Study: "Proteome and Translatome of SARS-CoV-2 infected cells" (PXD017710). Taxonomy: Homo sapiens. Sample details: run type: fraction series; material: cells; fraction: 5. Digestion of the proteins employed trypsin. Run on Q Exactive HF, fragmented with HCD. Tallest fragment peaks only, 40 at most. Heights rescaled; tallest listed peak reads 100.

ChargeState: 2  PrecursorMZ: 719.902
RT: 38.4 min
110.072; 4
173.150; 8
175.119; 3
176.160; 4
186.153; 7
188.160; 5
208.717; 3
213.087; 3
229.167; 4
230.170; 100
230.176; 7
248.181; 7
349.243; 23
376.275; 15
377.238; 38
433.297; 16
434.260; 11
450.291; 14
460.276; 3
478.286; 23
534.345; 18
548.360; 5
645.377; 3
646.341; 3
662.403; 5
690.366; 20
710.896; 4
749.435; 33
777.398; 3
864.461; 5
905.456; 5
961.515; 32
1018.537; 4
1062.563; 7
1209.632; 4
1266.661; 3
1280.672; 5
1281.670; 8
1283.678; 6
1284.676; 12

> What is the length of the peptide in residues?
Peptide length = 9 residues.

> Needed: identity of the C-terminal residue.
K (lysine).

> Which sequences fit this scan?
[TMT6plex]-FTPDSQTGK[TMT6plex]
Chance of being right: 99%

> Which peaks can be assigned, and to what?
internal-PD (213.087), cleaved tag (230.170), a1 (349.243), y1 (376.275), b1 (377.238), y2 (433.297), a2 (450.291), b2-H2O (460.276), b2 (478.286), y3 (534.345), y4-NH3 (645.377), y4 (662.403), b4 (690.366), prec-H2O(2+) (710.896), y5 (749.435), b5 (777.398), y6 (864.461), b6 (905.456), y7 (961.515), y8 (1062.563)

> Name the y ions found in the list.
y1, y2, y3, y4, y5, y6, y7 and y8.